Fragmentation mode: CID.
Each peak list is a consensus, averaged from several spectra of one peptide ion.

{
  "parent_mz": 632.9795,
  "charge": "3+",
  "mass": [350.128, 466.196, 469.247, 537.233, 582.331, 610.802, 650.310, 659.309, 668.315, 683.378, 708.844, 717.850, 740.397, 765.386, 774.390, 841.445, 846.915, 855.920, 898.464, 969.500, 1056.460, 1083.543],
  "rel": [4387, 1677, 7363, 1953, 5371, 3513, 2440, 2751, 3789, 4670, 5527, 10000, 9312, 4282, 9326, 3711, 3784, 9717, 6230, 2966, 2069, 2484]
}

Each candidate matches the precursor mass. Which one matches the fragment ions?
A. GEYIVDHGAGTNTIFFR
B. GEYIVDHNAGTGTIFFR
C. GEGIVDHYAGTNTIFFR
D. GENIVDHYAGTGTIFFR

B fits best. Series b and y, matched ions: 11 for A, 15 for B, 5 for C and 9 for D.

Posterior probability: 99%
Annotated peaks: 717.850 y13++, 855.920 y15++, 774.390 y14++, 740.397 y6+, 469.247 y3+, 898.464 y8+, 708.844 y13-H2O++, 582.331 y4+, 683.378 y5+, 350.128 b3+, 765.386 y14-H2O++, 668.315 y12++, 846.915 y15-H2O++, 841.445 y7+, 610.802 y11++, 969.500 y9+, 1083.543 y10+, 1056.460 b10+, 466.196 VDHN internal